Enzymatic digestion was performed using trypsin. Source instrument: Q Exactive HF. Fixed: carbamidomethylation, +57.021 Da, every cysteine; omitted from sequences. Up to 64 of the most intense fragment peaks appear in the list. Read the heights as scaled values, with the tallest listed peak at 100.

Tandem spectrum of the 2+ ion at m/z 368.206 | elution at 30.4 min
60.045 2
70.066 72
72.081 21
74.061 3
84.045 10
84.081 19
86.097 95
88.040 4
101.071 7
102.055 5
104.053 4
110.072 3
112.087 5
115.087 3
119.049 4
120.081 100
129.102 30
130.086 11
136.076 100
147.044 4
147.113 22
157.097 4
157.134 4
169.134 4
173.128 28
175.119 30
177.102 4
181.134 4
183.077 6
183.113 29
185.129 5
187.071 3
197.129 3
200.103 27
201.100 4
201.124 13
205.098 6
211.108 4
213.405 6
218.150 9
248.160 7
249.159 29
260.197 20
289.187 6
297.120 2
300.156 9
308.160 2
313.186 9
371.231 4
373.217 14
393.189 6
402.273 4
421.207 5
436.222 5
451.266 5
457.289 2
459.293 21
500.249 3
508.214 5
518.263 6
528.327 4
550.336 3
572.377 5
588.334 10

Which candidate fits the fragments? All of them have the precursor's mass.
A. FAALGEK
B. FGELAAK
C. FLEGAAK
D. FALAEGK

Option B.

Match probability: 98%
Fragment annotation:
| m/z | ion |
|---|---|
| 84.05 | immonium E-H2O |
| 84.08 | immonium K-NH3 |
| 86.10 | immonium L/I |
| 102.06 | immonium E |
| 120.08 | immonium F |
| 129.10 | y1-H2O |
| 130.09 | y1-NH3 |
| 147.11 | y1 |
| 177.10 | a2 |
| 201.12 | y2-NH3 |
| 205.10 | b2 |
| 218.15 | y2 |
| 289.19 | y3 |
| 300.16 | int. GEL |
| 402.27 | y4 |
| 500.25 | b5-H2O |
| 518.26 | b5 |
| 588.33 | y6 |